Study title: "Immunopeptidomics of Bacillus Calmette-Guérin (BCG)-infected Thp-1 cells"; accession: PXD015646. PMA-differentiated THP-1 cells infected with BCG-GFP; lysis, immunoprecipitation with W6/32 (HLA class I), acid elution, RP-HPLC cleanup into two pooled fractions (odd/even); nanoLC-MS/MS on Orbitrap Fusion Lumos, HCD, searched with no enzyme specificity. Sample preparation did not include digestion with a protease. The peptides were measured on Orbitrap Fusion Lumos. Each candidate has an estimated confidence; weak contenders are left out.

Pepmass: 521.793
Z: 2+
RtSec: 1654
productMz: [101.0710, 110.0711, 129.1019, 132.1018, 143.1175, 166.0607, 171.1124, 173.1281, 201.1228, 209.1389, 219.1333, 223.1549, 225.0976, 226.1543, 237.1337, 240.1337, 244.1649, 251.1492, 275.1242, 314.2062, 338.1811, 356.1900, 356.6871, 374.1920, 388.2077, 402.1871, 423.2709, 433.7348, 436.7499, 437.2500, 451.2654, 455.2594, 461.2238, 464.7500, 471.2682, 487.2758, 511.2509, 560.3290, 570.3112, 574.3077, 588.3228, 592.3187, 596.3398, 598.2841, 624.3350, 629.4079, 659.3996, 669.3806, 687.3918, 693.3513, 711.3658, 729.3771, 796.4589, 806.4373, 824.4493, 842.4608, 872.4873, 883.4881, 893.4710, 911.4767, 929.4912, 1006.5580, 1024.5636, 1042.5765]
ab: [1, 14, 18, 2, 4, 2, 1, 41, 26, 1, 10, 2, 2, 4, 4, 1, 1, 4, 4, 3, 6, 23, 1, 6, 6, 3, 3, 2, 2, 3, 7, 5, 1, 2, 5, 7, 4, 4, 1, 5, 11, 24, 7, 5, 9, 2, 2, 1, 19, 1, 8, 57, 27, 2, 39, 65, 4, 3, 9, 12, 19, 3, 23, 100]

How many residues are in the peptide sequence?
Peptide length = 9 residues.

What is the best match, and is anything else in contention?
TVIHHVHSL
Confidence in the match: 99%

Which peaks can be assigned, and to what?
132.1018 is y1+, 219.1333 is y2+, 356.1900 is y3+, 455.2594 is y4+, 592.3187 is y5+, 729.3771 is y6+, 842.4608 is y7+, 471.2682 is y8++, 201.1228 is b2+, 314.2062 is b3+, 451.2654 is b4+, 588.3228 is b5+, 687.3918 is b6+, 824.4493 is b7+, 911.4767 is b8+, 338.1811 is y3-H2O+, 437.2500 is y4-H2O+, 574.3077 is y5-H2O+, 711.3658 is y6-H2O+, 570.3112 is b5-H2O+, 669.3806 is b6-H2O+, 806.4373 is b7-H2O+, 893.4710 is b8-H2O+, 173.1281 is a2+, 423.2709 is a4+, 560.3290 is a5+, 659.3996 is a6+, 796.4589 is a7+, 883.4881 is a8+, 1042.5765 is precursor+, 209.1389 is int HV-CO, 223.1549 is int IH-CO, 225.0976 is int HS, 237.1337 is int HV, 251.1492 is int IH, 275.1242 is int HH, 374.1920 is int HHV, 388.2077 is int IHH, 461.2238 is int HVHS, 487.2758 is int VIHH, 511.2509 is int HHVH, 110.0711 is Imm-H